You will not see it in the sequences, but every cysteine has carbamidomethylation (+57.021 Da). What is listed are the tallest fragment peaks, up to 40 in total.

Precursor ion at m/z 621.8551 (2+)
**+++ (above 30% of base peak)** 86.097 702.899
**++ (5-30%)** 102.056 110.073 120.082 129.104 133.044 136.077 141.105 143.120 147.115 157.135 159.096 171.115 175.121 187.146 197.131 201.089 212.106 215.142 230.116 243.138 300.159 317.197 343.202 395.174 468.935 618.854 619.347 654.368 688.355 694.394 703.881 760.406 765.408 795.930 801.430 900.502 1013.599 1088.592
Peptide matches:
1. TQLVLPGMVER [0.99]
Formula: C54H95N15O16S
Calculated mass: 1241.6802 Da
Error: +12.4 ppm
Explained intensity: 27%
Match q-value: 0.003
From protein: Very-long-chain 3-oxoacyl-CoA reductase (HSD17B12, Q53GQ0)
Protein positions: 169-179
Organism: Homo sapiens
Measured neutral mass: 1241.696 Da
Peptide ends: one end was not made by the enzyme
Annotation: Imm-L/I 86.097 | Imm-E 102.056 | y1+ 175.121 | b2-H2O+ 212.106 | b2+ 230.116 | b3+ 343.202 | y6+ 688.355 | y7+ 801.430 | y8+ 900.502 | y9+ 1013.599

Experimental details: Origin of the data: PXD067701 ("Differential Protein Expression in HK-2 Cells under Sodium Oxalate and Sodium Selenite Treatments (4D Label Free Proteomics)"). Sample species: Homo sapiens. Experimental condition: strain: HK-2; material: cells. The peptides come from proteins digested with trypsin. Note that the data were acquired on Q Exactive with HCD fragmentation.